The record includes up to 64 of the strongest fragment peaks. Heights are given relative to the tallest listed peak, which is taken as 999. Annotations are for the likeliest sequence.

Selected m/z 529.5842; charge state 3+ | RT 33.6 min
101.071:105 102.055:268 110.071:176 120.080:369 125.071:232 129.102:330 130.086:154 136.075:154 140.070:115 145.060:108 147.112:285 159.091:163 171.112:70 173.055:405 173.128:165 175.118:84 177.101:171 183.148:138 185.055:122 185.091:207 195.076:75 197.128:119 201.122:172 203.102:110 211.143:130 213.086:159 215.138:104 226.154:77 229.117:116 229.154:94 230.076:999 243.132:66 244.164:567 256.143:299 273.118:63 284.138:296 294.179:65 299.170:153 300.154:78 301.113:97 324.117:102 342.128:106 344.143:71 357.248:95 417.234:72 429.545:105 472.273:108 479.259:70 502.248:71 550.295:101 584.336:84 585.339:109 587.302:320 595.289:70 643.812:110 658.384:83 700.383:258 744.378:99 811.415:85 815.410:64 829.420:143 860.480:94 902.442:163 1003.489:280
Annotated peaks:
ion	m/z
y_1	147.112
y_2	294.179
y_4	479.259
y_5	550.295
y_7	744.378
y_8	815.410
y_9	902.442
y_10	1003.489
y_10 2+	502.248
y_11 2+	595.289
y_12 2+	643.812
b_2	173.055
b_3	230.076
b_4	301.113
y_1-H2O	129.102
y_1-NH3	130.086
a_2	145.060
a_4	273.118
H immonium	110.071
F immonium	120.080
W immonium	159.091
Best candidate: DGGAPWTSAGHANAFK, 99%
Modifications: none
Chemical formula: C70H99N21O22
Calculated monoisotopic mass: 1585.7274 Da
Neutral mass: 1585.731 Da
Termini: one end was not made by the enzyme

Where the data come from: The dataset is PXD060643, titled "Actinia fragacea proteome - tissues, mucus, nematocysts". In terms of species, the sample is from Actinia fragacea. Experimental condition: extract: SDT buffer protein extract, trypsin digest. The sample was digested using trypsin. Instrument used: Q Exactive HF.